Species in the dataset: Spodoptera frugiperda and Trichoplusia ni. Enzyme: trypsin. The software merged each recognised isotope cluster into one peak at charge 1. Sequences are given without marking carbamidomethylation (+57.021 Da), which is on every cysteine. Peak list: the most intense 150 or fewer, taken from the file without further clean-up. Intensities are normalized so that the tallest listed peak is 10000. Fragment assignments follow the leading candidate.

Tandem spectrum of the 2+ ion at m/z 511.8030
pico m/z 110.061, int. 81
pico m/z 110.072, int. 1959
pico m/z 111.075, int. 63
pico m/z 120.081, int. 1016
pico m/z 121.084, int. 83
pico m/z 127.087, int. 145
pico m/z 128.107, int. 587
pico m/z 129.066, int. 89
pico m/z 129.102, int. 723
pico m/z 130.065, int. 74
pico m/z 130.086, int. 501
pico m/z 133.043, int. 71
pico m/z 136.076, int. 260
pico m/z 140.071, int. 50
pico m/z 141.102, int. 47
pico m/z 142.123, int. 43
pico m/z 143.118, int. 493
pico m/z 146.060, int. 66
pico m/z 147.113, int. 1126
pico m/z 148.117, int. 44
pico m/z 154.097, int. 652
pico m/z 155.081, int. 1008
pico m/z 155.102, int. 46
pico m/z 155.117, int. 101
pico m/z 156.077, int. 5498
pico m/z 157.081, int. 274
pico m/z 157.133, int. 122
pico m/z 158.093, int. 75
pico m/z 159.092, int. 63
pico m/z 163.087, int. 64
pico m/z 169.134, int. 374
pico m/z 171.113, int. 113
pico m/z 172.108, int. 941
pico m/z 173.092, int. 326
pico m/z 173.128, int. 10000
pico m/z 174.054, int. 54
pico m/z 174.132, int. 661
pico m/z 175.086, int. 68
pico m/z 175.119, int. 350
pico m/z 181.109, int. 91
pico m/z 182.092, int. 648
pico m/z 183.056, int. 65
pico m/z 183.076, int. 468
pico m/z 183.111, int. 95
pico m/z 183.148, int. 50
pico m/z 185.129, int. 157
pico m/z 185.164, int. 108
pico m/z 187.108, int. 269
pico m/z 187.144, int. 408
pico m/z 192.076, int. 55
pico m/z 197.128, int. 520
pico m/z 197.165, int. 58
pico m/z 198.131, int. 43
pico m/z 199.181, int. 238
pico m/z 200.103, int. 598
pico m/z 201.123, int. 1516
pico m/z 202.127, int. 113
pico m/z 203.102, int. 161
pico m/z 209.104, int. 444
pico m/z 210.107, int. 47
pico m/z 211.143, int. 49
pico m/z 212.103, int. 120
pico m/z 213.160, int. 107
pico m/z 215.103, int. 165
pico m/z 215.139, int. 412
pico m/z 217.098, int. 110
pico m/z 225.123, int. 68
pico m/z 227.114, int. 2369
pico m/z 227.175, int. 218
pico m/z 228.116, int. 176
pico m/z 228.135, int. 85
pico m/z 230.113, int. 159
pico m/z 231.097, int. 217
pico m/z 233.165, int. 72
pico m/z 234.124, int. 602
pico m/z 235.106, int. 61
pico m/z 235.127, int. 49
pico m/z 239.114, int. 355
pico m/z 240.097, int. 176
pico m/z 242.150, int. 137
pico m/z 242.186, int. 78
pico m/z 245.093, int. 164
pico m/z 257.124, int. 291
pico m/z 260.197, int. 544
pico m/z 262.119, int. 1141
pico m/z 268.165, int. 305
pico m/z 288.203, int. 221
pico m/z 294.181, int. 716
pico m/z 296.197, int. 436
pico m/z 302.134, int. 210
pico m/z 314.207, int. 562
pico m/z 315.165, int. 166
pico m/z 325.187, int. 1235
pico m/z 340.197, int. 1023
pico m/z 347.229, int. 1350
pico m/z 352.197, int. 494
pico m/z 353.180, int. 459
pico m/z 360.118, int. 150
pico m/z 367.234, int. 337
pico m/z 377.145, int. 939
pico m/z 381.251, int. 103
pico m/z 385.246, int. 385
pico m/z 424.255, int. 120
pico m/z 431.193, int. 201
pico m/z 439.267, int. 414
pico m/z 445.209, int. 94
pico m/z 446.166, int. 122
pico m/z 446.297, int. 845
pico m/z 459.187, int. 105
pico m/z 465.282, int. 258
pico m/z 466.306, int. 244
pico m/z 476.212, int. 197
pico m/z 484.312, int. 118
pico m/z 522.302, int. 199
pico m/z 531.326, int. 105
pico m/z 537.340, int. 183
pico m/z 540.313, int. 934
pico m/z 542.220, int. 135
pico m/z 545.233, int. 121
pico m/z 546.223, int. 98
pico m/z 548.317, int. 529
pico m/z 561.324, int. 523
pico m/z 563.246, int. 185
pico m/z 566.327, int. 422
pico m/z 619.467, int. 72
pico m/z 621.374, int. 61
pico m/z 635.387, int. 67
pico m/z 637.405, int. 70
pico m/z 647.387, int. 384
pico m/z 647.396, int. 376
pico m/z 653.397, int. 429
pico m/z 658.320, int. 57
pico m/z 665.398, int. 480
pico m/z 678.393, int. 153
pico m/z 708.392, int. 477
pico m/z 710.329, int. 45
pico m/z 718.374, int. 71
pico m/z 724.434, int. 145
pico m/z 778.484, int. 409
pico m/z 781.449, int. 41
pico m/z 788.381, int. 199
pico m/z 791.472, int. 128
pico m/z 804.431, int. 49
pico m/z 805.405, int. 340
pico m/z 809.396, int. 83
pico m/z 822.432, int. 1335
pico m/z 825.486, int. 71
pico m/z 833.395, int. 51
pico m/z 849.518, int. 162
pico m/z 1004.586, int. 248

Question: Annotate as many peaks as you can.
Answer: 156.077 y1; 227.114 y2; 340.197 y3; 439.267 y4; 540.313 y5; 653.397 y6; 200.103 b2; 257.124 b3; 209.104 y2-H2O; 522.302 y5-H2O; 635.387 y6-H2O; 182.092 b2-H2O; 183.076 b2-NH3; 239.114 b3-H2O; 240.097 b3-NH3; 352.197 b4-H2O; 353.180 b4-NH3; 465.282 b5-H2O; 566.327 b6-H2O; 665.398 b7-H2O; 778.484 b8-H2O; 849.518 b9-H2O; 172.108 a2; 242.150 AGL internal; 296.197 ITV-H2O internal; 314.207 ITV internal; 385.246 GLIT internal; 110.072 imm. H; 111.075 imm. H isotope; 157.081 y1 isotope; 210.107 y2-H2O isotope; 228.116 y2 isotope

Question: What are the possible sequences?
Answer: QAGLITVLAH
Est. probability: 99%